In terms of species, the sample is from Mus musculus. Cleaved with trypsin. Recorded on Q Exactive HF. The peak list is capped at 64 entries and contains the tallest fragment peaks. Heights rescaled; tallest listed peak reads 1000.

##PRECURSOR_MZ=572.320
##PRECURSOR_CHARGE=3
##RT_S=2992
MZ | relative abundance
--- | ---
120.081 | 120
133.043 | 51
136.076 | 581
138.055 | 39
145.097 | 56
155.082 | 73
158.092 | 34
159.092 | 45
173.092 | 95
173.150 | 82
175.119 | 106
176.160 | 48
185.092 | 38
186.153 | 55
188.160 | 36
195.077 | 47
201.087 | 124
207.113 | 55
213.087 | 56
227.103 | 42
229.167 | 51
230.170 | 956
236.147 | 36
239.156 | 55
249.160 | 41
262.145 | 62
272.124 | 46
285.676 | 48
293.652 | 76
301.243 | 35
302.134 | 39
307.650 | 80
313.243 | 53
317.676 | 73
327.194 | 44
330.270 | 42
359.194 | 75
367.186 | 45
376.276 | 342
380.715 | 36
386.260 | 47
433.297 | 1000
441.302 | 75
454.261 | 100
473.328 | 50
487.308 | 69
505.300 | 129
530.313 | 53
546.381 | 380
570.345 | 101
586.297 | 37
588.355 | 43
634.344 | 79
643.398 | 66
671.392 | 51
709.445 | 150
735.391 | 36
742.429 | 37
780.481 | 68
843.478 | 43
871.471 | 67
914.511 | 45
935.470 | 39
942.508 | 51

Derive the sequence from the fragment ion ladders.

Neutral precursor mass: 1713.938 Da, from m/z 572.320 at charge 3+.

Here is the y series, read from the C-terminus and starting from water plus a proton (19.018):
y1 376.276: +357.258 = K(+229.16)
y2 433.297: +57.021 = G
y3 546.381: +113.084 = L/I
y4 709.445: +163.064 = Y
y5 780.481: +71.036 = A
Final y -> MH+: 934.46 = residues not identified by this step

b series from the N-terminal end, starting value H+ (1.007):
b2 505.300: +504.293 = a gap consistent with K(+229.16) + M(+15.99)
b3 634.344: +129.044 = E
b4 735.391: +101.047 = T
b6 935.470: +200.079 = a gap consistent with A + E

Together the steps give [504.293 Da]ET[200.079 Da]AYLGK[TMT6plex], with each open stretch written as its mass. L = Leu or Ile.

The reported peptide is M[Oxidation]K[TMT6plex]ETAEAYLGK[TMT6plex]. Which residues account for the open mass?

M[Oxidation]K[TMT6plex] weighs 504.293, for the gap of 504.293.
AE weighs 200.080, for the gap of 200.079.
Total: 1713.938 Da calculated, 1713.938 Da from the precursor.

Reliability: very strong, 99%
Fragment matches: 433.297 y2 | 230.170 cleaved tag | 136.076 immonium Y | 546.381 y3 | 376.276 y1 | 709.445 y4 | 505.300 b2 | 201.087 internal-AE | 570.345 b3-CH4SO | 173.092 internal-TA | 634.344 b3 | 359.194 b4-H2O^2 | 441.302 b2-CH4SO | 317.676 b3^2 | 155.082 internal-TA-H2O | 487.308 internal-K[TMT6plex]E | 780.481 y5 | 871.471 b6-CH4SO | 145.097 internal-TA-CO | 942.508 b7-CH4SO | 671.392 b4-CH4SO | 272.124 internal-AEA | 588.355 internal-K[TMT6plex]ET | 302.134 internal-ETA | 935.470 b6 | 742.429 b5-CH4SO | 735.391 b4